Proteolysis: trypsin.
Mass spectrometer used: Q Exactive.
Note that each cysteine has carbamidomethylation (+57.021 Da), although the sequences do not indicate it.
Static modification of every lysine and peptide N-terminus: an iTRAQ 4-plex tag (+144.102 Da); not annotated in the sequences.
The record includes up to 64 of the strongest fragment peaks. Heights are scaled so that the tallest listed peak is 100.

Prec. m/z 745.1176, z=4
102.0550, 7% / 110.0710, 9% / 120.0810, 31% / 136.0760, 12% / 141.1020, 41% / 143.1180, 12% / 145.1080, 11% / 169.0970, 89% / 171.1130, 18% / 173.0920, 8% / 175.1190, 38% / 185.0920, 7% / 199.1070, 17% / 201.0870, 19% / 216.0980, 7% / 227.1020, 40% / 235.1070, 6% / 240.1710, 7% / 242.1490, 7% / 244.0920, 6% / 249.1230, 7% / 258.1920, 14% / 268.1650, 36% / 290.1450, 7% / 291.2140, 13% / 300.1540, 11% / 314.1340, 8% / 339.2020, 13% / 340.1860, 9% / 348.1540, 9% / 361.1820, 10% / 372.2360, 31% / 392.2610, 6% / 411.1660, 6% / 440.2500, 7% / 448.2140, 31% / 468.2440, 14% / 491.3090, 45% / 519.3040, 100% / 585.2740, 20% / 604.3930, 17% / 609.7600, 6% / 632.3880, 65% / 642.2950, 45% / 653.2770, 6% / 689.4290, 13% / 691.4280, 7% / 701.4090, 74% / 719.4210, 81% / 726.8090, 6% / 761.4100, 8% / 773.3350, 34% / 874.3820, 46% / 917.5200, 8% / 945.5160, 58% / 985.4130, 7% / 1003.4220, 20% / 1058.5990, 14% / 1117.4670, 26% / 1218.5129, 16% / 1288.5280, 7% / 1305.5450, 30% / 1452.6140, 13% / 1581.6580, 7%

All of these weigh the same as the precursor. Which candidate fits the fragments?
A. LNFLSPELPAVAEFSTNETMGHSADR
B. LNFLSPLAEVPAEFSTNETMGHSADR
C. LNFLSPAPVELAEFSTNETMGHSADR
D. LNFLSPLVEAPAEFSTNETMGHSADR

Candidate A, LNFLSPELPAVAEFSTNETMGHSADR.

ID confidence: 0.99
Explained peaks:
  175.12 y(1)
  290.15 y(2)
  361.18 y(3)
  448.21 y(4)
  585.27 y(5)
  642.30 y(6)
  773.34 y(7)
  874.38 y(8)
  1003.42 y(9)
  1117.47 y(10)
  1218.51 y(11)
  609.76 y(11)++
  1305.55 y(12)
  653.28 y(12)++
  1452.61 y(13)
  726.81 y(13)++
  1581.66 y(14)
  258.19 b(1)
  372.24 b(2)
  519.30 b(3)
  632.39 b(4)
  719.42 b(5)
  945.52 b(7)
  1058.60 b(8)
  216.10 y(4)-NH3++
  985.41 y(9)-H2O
  1288.53 y(12)-NH3
  701.41 b(5)-H2O
  491.31 a(3)
  604.39 a(4)
  691.43 a(5)
  917.52 a(7)
  141.10 int. PA-CO
  143.12 int. AV-CO
  169.10 int. PA
  171.11 int. AV
  173.09 int. AE-CO
  185.09 int. SP
  199.11 int. PE-CO
  201.09 int. AE
  227.10 int. PE
  235.11 int. FS
  242.15 int. AVA
  244.09 int. NE
  268.17 int. PAV
  300.15 int. VAE
  314.13 int. SPE
  339.20 int. PAVA
  340.19 int. PEL
  348.15 int. AEF
  468.24 int. PAVAE
  102.06 imm(E)
  110.07 imm(H)
  120.08 imm(F)
  145.11 cleaved tag